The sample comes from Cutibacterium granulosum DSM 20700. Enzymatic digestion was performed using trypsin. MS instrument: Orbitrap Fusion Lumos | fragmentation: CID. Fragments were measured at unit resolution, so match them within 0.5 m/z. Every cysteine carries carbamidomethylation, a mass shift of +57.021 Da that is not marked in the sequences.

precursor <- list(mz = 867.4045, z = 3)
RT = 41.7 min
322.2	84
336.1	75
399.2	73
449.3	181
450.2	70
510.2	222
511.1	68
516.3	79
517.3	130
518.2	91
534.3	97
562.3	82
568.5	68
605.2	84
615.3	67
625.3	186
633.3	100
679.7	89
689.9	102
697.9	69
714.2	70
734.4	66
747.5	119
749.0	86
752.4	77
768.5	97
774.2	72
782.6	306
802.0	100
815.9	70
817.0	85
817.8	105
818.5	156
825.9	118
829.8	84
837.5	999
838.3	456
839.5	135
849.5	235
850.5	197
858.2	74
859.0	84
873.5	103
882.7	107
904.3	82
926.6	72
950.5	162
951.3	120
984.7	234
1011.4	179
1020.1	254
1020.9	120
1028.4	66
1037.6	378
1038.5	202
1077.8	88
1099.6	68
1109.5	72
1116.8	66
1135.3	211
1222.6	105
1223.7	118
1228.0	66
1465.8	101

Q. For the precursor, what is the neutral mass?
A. Subtract 1.00728 from the m/z and multiply the result by 3: 2599.192 Da.

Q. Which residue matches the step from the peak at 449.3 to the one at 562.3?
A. With a residue mass of 113.1, leucine or isoleucine (L/I) matches the gap of 113.0.

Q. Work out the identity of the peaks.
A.
* 510.2 = y4+
* 625.3 = y5+ +D
* 837.5 = y7+ +PD
* 950.5 = y8+ +L
* 1037.6 = y9+ +S
* 1222.6 = y11+ +NA
* 697.9 = y13++ +GD
* 1465.8 = y14+ +A
* 802.0 = y15++ +H
* 984.7 = y18++ +VEH
* 1020.1 = y19++ +A
* 829.8 = y23+++
* 449.3 = b4+
* 562.3 = b5+ +I
* 633.3 = b6+ +A
* 568.5 = b10++
* 689.9 = b13++ +AGD
* 782.6 = b15++ +NA
* 825.9 = b16++ +S
* 882.7 = b17++ +L
* 1228.0 = b23++
* 817.0 = b16-H2O++
* 873.5 = b17-H2O++
* 534.3 = a5+
* 450.2 = b4+ iso1
* 511.1 = y4+ iso1
* 838.3 = y7+ iso1
* 951.3 = y8+ iso1
* 1038.5 = y9+ iso1

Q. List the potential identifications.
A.
#1 LGYDIAVEHHAGDNASLPDDAYEK, near certain, 99%